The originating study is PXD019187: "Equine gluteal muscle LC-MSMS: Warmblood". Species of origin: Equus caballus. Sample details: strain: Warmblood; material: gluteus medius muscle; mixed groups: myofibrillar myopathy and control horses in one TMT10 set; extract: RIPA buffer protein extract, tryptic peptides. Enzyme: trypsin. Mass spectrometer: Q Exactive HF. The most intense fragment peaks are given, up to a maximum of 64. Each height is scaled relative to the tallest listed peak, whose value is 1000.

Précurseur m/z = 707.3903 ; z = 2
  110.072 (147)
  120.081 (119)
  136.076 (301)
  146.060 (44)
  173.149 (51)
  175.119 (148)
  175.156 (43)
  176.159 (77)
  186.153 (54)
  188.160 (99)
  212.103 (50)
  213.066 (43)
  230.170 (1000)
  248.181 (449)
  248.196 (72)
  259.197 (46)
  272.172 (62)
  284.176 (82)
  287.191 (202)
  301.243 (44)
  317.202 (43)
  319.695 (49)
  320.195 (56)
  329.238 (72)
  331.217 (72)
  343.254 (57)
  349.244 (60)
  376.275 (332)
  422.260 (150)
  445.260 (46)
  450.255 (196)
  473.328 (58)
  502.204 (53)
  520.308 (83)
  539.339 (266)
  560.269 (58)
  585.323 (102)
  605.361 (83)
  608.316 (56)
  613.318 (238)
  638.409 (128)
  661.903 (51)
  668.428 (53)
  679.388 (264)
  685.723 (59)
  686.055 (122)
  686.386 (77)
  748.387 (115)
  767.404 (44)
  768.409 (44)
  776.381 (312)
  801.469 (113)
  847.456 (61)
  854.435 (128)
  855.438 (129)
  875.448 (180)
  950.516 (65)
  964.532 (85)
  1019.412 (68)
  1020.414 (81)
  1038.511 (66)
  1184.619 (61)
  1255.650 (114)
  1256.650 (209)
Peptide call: [+229.1629]-GYYYVYK[+229.1629]
Conf.: 0.99
Theoretical neutral mass: 1412.7746 Da | Precursor mass error: -6.0 ppm | Matched intensity: 49% | Bonds covered: 6 of 6 | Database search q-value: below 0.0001 | Protein's organism: Equus caballus | Order taken from the database: none
Annotation: imm(Y) = 136.076 | whole tag = 230.170 | a1 = 259.197 | b1 = 287.191 | y1 = 376.275 | a2 = 422.260 | b2 = 450.255 | y2 = 539.339 | a3 = 585.323 | b3 = 613.318 | y3 = 638.409 | a4 = 748.387 | b4 = 776.381 | y4 = 801.469 | a5 = 847.456 | b5 = 875.448 | y5 = 964.532 | b6 = 1038.511